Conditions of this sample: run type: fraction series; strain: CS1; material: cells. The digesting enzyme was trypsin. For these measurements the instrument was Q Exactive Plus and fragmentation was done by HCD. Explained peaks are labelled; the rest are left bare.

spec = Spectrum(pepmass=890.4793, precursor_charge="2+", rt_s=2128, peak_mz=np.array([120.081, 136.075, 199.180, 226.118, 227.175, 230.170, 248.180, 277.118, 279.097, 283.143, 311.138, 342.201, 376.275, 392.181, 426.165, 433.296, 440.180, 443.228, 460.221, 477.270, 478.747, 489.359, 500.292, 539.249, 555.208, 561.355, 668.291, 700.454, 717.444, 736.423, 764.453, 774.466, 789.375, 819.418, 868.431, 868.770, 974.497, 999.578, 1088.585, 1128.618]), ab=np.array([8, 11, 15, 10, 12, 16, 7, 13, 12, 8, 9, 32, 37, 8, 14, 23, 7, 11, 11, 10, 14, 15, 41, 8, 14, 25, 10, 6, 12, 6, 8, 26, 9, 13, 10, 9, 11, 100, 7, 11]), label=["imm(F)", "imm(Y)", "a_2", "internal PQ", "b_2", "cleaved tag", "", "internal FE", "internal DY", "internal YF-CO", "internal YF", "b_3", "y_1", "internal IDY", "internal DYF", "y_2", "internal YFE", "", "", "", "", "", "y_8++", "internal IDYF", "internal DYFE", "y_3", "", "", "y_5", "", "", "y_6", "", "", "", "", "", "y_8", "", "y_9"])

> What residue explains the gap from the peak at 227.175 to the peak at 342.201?
Between the peaks lies a gap of 115.026, matching aspartate (D), for which the residue mass is 115.027.

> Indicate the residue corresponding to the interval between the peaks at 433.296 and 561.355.
The spacing comes out at 128.059. That corresponds to glutamine (Q), residue mass 128.059.

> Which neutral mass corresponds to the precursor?
1778.944 Da, found by subtracting 1.00728 from the m/z and multiplying the difference by 2.

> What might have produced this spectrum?
IIDYFEPQGGVQGK[TMT6plex] (confidence 0.99)

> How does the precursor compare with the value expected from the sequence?
Referenced to the computed m/z of 890.4776, the error is +1.9 ppm.

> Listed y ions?
y1, y2, y3, y5, y6, y8 and y9.

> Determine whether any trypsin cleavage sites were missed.
No site was missed.